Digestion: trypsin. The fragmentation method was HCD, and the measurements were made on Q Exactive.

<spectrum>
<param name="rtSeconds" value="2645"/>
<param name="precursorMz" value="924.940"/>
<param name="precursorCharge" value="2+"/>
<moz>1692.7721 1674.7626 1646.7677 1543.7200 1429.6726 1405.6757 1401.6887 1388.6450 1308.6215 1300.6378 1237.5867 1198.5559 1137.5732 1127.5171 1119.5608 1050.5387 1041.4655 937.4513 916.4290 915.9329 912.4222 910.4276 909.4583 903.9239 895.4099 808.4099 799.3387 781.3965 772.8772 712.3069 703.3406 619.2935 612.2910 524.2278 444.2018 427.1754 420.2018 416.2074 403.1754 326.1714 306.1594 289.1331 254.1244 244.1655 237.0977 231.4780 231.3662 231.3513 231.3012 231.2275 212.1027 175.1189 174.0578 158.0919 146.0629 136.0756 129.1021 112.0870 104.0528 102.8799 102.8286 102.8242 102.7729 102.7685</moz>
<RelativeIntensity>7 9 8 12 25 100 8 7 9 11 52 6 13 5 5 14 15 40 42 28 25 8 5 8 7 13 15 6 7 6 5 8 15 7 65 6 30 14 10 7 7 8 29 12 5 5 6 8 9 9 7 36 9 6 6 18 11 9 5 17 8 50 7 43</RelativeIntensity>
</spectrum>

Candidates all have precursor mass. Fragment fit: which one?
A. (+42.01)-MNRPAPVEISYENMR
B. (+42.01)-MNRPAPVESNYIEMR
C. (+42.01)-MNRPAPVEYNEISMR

A = (+42.01)-MNRPAPVEISYENMR. The matched b and y ions number 24 for A, 17 for B and 17 for C.

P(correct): 0.99
Fragment assignments:
175.12 → y1
306.16 → y2
420.20 → y3
712.31 → y5
799.34 → y6
912.42 → y7
1041.47 → y8
1237.59 → y10
619.29 → y10++
1308.62 → y11
1405.68 → y12
703.34 → y12++
781.40 → y13++
174.06 → b1
444.20 → b3
612.29 → b5
808.41 → b7
937.45 → b8
1050.54 → b9
1137.57 → b10
1300.64 → b11
1429.67 → b12
1543.72 → b13
1674.76 → b14
158.09 → y1-NH3
289.13 → y2-NH3
403.18 → y3-NH3
1388.65 → y12-NH3
772.88 → y13-NH3++
427.18 → b3-NH3
524.23 → b4-NH3
1119.56 → b10-H2O
146.06 → a1
416.21 → a3
909.46 → a8
1401.69 → a12
1646.77 → a14
915.93 → precursor-H2O++
916.43 → precursor-NH3++
326.17 → int. PVE
104.05 → immonium M
112.09 → immonium R-NH3
136.08 → immonium Y